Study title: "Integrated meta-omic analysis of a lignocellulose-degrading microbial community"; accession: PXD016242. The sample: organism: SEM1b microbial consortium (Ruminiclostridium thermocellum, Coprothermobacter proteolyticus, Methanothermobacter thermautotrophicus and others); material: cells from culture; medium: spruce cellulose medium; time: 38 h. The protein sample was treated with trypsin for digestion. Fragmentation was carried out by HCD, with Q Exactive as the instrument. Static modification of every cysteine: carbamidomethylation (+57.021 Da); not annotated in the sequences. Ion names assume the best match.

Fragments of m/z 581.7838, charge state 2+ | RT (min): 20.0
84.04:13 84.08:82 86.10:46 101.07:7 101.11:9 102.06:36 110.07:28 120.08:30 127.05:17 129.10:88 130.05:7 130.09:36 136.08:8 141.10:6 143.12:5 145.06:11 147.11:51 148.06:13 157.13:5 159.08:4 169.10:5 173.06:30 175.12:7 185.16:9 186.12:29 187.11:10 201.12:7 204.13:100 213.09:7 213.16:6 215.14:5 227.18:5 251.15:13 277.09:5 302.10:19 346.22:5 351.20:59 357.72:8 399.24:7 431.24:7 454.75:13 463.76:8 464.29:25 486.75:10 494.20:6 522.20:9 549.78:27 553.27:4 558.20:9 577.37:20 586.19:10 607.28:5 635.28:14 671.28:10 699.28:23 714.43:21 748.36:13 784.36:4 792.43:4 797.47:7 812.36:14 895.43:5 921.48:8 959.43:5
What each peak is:
84.04	E-H2O immonium
84.08	K-NH3 immonium
86.10	L/I immonium
101.11	K immonium
102.06	E immonium
110.07	H immonium
120.08	F immonium
129.10	y1-H2O+
130.09	y1-NH3+
145.06	a2+
147.11	y1+
173.06	b2+
186.12	y2-H2O+
187.11	y2-NH3+
204.13	y2+
227.18	internal-LL
251.15	internal-HL
277.09	internal-EM[+15.9949]
302.10	b3+
351.20	y3+
357.72	y6++
399.24	y7-CH4SO++
431.24	y7++
464.29	y4+
486.75	y8-H2O++
522.20	b5-CH4SO+
549.78	precursor-CH4SO++
553.27	y9++
558.20	a5+
577.37	y5+
586.19	b5+
635.28	b6-CH4SO+
671.28	a6+
699.28	b6+
714.43	y6+
748.36	b7-CH4SO+
784.36	a7+
797.47	y7-CH4SO+
812.36	b7+
895.43	b8-CH4SO+
959.43	b8+
Assignment: GDEM[+15.9949]HLLFGK
Reliability: 0.99
PTMs: oxidation on M4
Elemental formula: C51H79N13O16S
Calculated monoisotopic mass: 1161.5488 Da
Share of listed intensity explained: 85%
Bonds covered: 9 of 9
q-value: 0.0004
Source protein: ABC transporter related protein (Cthe_1862, A3DGK4)
Neutral mass: 1161.553 Da
Residues whose order the peaks leave open: none